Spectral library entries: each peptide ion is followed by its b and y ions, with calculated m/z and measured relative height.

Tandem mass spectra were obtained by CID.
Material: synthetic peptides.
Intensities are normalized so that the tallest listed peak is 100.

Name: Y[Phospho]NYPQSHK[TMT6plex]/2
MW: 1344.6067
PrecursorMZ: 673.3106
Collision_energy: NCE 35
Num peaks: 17
358.080 25 b2
364.716 1 y4(2+)
376.276 27 y1
413.243 100 y5(2+)
485.676 10 b7(2+)
494.774 46 y6(2+)
513.335 25 y2
521.143 29 b3
551.796 4 y7(2+)
600.367 34 y3
618.196 2 b4
728.425 7 y4
746.255 1 b5
825.478 65 y5
833.287 2 b6
970.345 9 b7
988.541 7 y6

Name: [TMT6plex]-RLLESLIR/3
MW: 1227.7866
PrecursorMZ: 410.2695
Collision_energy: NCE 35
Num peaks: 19
175.119 27 y1
193.639 12 b1(2+)
201.147 1 y3(2+)
244.663 1 y4(2+)
250.181 4 b2(2+)
288.203 11 y2
306.723 6 b3(2+)
371.245 28 b4(2+)
386.271 2 b1
401.287 10 y3
414.761 26 b5(2+)
471.303 100 b6(2+)
488.319 45 y4
527.845 35 b7(2+)
617.362 18 y5
730.446 4 y6
828.514 3 b5
843.530 2 y7
941.598 10 b6

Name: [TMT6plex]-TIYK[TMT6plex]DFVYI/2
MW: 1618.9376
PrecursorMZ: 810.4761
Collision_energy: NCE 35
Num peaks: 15
331.218 3 b1
444.302 4 b2
482.815 4 b4(2+)
540.329 63 b5(2+)
541.302 20 y4
607.365 2 b3
613.863 43 b6(2+)
663.397 100 b7(2+)
744.929 69 b8(2+)
1013.587 3 y6
1079.650 2 b5
1176.650 6 y7
1226.719 1 b6
1289.734 3 y8
1325.787 2 b7

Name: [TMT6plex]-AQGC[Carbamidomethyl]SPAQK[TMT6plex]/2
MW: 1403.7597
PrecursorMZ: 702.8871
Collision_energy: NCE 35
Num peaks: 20
301.207 22 b1
376.276 36 y1
380.232 6 y5(2+)
429.266 44 b2
460.247 8 y6(2+)
486.287 31 b3
488.758 6 y7(2+)
504.334 14 y2
552.787 3 y8(2+)
575.371 6 y3
646.318 61 b4
672.424 100 y4
733.350 22 b5
759.456 39 y5
830.403 3 b6
901.440 11 b7
919.487 8 y6
976.508 56 y7
1029.499 36 b8
1104.567 25 y8

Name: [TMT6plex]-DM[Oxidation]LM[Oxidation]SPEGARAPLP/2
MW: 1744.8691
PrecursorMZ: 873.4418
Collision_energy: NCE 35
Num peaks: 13
345.197 21 b1
624.383 5 y6
675.323 11 b10(2+)
681.404 42 y7
710.842 16 b11(2+)
752.352 32 b4
815.910 100 b13(2+)
839.384 11 b5
907.500 21 y9
994.532 16 y10
1065.479 21 b7
1141.567 5 y11
1401.687 11 y13

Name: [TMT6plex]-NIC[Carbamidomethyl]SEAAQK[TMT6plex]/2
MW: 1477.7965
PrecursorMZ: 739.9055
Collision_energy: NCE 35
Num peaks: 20
344.213 75 b1
376.276 65 y1
388.229 1 y5(2+)
431.745 2 y6(2+)
457.297 44 b2
504.334 41 y2
511.761 9 y7(2+)
568.303 2 y8(2+)
575.371 59 y3
617.328 38 b3
646.409 67 y4
704.360 66 b4
775.451 13 y5
833.402 61 b5
862.483 56 y6
904.440 42 b6
975.477 39 b7
1022.514 100 y7
1103.535 46 b8
1135.598 49 y8

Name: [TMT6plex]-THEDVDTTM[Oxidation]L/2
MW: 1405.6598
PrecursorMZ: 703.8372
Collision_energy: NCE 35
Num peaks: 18
279.137 28 y2
380.185 15 y3
406.211 3 b5(2+)
463.724 13 b6(2+)
468.277 8 b2
481.233 10 y4
514.248 15 b7(2+)
564.772 23 b8(2+)
596.260 13 y5
597.319 31 b3
638.290 100 b9(2+)
712.346 18 b4
810.355 5 y7
811.415 56 b5
926.442 51 b6
939.398 3 y8
1027.489 33 b7
1128.537 36 b8